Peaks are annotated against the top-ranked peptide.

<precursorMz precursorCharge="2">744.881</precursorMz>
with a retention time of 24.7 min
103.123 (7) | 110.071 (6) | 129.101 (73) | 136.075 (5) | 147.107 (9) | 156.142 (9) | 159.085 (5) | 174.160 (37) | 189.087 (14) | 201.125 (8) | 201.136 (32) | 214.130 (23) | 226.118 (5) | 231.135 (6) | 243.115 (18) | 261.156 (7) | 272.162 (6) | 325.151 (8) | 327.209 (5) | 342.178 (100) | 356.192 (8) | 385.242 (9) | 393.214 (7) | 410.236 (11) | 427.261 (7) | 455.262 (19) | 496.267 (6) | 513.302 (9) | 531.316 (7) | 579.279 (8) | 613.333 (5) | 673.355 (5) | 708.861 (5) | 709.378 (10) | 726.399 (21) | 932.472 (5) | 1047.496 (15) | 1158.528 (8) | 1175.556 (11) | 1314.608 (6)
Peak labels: 129.10 [y1-H2O], 1047.50 [y9], 1175.56 [y10], 201.13 [b2], 579.28 [y10-H2O^2+], 1158.53 [y10-NH3], 261.16 [y2], 932.47 [y8]
Sequences that fit:
1) LSIQDDEQSLVNK: very likely, 90%
PTMs: none
Calculated mass: 1487.7468 Da
Matched intensity: 24%
Backbone bonds with an ion: 5 of 12
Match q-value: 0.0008
Residues the ladder does not order: L1-S2, D6-V11, N12-K13

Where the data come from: Protease: trypsin.